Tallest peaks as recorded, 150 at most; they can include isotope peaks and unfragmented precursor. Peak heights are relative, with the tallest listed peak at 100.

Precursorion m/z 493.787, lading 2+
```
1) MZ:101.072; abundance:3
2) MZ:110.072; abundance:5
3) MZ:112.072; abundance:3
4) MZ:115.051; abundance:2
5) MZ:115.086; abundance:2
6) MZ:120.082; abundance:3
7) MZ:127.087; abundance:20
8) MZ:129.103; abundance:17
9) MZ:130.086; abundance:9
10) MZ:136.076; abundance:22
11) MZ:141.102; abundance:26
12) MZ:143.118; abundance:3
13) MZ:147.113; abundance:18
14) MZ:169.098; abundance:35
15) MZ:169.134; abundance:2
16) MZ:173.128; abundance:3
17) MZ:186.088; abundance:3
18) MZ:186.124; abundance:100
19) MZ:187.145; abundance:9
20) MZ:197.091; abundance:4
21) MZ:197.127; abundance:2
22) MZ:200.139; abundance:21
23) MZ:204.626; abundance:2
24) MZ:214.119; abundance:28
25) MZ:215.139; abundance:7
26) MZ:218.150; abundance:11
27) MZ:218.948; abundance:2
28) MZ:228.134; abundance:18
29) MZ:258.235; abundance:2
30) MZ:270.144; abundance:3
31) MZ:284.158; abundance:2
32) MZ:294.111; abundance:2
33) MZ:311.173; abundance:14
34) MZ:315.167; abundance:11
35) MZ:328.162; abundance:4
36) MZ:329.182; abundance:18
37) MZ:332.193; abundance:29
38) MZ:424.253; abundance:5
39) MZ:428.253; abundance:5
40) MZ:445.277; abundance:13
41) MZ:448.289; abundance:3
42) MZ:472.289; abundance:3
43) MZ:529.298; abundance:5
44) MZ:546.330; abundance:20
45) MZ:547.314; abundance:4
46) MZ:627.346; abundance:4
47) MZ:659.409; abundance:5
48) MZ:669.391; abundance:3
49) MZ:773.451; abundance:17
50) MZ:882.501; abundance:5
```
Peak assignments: {"147.11": "y1 +K", "218.15": "y2 +A", "332.19": "y3 +N", "445.28": "y4 +L", "546.33": "y5 +T", "659.41": "y6 +I", "773.45": "y7 +N", "214.12": "b2 +NV", "328.16": "b3 +N", "129.10": "y1-H2O", "130.09": "y1-NH3", "200.14": "y2-H2O", "315.17": "y3-NH3", "428.25": "y4-NH3", "529.30": "y5-NH3", "197.09": "b2-NH3", "186.12": "a2", "186.09": "internal NA", "187.15": "internal IT-CO", "197.13": "internal IT-H2O", "215.14": "internal IT", "228.13": "internal NI", "311.17": "internal NIT-H2O", "329.18": "internal NIT"}
Putative peptide: NVNITLNAK (confidence 99%)
PTMs: none; Elemental formula: C42H75N13O14; Calculated mass: 985.5556 Da; Intensity explained: 70%; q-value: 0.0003; From protein: Uncharacterized protein (TPE_0327, S5ZXX2); Neutral mass: 985.559 Da

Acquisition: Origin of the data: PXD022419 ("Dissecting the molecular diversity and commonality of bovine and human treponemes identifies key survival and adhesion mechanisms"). The sample: organism: Treponema pedis; material: cell pellet. Peptides were generated by digestion with trypsin. MS/MS acquired on Q Exactive.